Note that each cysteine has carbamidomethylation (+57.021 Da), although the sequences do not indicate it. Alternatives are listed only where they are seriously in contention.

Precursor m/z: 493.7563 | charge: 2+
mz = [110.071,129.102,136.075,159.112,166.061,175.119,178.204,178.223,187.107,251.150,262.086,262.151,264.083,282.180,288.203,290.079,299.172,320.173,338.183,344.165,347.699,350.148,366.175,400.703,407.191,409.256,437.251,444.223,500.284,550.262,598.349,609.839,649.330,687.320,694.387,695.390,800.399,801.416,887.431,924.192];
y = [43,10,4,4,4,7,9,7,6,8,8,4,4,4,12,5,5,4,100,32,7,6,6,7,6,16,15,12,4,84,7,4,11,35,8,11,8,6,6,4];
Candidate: VSIHPDYR
Estimated probability: 99%
Runners-up: none in contention
PTMs: none
Mass error: -0.1 ppm
Matched intensity: 76%
Bond coverage: 6 of 7
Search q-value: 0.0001
Neutral mass: 985.498 Da
Residues the ladder does not order: P5-D6
Annotation: 110.071 (H immonium); 136.075 (Y immonium); 159.112 (a(2)); 175.119 (y(1)); 187.107 (b(2)); 251.150 (internal IH); 282.180 (b(3)-H2O); 320.173 (y(2)-H2O); 338.183 (y(2)); 344.165 (y(5)(2+)); 350.148 (internal HPD); 400.703 (y(6)(2+)); 409.256 (a(4)); 437.251 (b(4)); 444.223 (y(7)(2+)); 550.262 (y(4)); 649.330 (b(6)); 687.320 (y(5)); 800.399 (y(6)); 887.431 (y(7))

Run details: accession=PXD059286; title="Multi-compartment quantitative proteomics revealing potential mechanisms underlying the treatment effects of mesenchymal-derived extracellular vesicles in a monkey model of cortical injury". The sample derives from Macaca mulatta. Conditions of this sample: material: depleted plasma; health: cortical injury of primary motor cortex; time: 14 days after injury (before second infusion). Protein digestion was performed with trypsin. Spectra were acquired by HCD fragmentation; the instrument was Orbitrap Fusion Lumos.